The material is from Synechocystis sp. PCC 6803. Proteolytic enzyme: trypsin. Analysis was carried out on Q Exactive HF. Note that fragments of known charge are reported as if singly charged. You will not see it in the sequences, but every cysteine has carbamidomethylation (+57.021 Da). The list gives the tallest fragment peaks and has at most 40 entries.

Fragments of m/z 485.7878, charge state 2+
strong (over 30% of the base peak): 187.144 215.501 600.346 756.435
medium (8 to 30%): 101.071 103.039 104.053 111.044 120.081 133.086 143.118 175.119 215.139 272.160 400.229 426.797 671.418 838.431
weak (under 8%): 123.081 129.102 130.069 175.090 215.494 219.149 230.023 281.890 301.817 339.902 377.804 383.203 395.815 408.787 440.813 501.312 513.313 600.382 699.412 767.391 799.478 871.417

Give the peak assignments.
mz,ion
175.119,y1 +R
400.229,y3 +PQ
513.313,y4 +L
600.346,y5 +S
699.412,y6 +V
756.435,y7 +G
215.139,b2 +TL
272.160,b3 +G
383.203,y3-NH3
187.144,a2
101.071,Q immonium

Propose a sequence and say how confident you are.
TLGVSLPQR
How sure: 99%
Not ruled out: none

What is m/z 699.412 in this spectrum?
m/z 699.412 is due to y6, that is, the last 6 residues (VSLPQR), charge 1+.

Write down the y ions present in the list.
y1, y3, y4, y5, y6 and y7.

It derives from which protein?
Probable cytosol aminopeptidase (pepA, P73971), residues 108 to 116.